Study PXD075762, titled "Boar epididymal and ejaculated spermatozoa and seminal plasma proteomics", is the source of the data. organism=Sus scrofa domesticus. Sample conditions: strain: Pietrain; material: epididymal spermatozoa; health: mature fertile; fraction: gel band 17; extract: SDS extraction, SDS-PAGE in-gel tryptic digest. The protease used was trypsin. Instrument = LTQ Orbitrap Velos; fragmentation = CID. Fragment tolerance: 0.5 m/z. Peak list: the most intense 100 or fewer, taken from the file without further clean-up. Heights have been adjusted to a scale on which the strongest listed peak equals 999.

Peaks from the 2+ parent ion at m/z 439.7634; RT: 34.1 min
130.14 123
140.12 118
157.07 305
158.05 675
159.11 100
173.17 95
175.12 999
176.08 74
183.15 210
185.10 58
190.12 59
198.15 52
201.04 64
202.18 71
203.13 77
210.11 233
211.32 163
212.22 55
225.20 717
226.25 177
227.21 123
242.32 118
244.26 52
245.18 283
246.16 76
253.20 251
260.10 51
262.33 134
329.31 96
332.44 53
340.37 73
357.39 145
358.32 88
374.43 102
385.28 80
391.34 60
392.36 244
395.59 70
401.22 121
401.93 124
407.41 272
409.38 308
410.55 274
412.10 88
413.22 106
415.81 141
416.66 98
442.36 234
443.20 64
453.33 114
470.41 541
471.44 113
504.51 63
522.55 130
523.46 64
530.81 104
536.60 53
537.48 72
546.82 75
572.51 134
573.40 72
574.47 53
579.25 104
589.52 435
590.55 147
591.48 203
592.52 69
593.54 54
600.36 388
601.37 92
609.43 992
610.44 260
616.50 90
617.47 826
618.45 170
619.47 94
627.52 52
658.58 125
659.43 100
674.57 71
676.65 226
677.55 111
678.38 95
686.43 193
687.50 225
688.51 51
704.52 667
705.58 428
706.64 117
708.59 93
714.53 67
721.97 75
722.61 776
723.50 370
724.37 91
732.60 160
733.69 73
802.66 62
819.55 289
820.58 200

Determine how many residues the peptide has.
7 residues long.

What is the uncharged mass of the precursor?
Neutral mass = 2 × (m/z − 1.00728) = 877.512 Da.

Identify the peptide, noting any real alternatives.
RLSLFSR
Assignment confidence: very high

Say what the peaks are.
175.12 [y1] | 262.33 [y2] | 409.38 [y3] | 609.43 [y5] | 722.61 [y6] | 357.39 [b3] | 470.41 [b4] | 617.47 [b5] | 704.52 [b6] | 244.26 [y2-H2O] | 245.18 [y2-NH3] | 391.34 [y3-H2O] | 340.37 [b3-NH3] | 453.33 [b4-NH3] | 687.50 [b6-NH3] | 242.32 [a2] | 329.31 [a3] | 471.44 [b4+i] | 610.44 [y5+i] | 618.45 [b5+i] | 688.51 [b6-NH3+i] | 723.50 [y6+i]

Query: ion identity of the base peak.
m/z 175.12 = y1; the last residue (R), charge 1+.